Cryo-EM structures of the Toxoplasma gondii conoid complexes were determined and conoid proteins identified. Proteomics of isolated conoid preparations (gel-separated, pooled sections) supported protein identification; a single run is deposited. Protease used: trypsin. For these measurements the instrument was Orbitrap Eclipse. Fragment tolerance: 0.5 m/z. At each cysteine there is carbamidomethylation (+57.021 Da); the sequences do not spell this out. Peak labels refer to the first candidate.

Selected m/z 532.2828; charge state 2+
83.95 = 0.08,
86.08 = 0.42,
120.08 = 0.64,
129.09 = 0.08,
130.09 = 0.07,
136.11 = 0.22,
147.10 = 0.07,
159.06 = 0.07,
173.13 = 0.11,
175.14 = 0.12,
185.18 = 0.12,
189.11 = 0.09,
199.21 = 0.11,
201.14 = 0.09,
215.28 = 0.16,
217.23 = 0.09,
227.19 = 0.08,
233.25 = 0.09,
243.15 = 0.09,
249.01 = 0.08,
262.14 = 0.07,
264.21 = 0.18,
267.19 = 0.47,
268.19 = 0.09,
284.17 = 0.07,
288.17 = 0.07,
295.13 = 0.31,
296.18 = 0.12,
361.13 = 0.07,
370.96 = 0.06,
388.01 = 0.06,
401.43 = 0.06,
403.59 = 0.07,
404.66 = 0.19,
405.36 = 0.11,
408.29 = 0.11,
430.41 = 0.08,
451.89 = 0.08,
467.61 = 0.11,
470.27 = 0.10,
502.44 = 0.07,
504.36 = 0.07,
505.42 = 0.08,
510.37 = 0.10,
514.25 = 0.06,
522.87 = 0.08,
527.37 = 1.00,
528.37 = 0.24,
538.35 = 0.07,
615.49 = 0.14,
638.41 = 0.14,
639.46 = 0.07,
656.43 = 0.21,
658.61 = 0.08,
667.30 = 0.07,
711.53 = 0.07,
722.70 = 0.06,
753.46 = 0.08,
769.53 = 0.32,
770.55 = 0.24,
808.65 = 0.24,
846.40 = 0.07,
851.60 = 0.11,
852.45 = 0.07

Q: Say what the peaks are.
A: {"175.14": "y1", "262.14": "y2", "430.41": "y4", "527.37": "y5", "264.21": "y5++", "656.43": "y6", "769.53": "y7", "295.13": "b2", "408.29": "b3", "510.37": "y5-NH3", "638.41": "y6-H2O", "267.19": "a2", "86.08": "imm(L/I)", "528.37": "y5 13C"}

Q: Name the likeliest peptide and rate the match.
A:
  FFLEPPASR | 99%

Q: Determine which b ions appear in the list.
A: b2 and b3.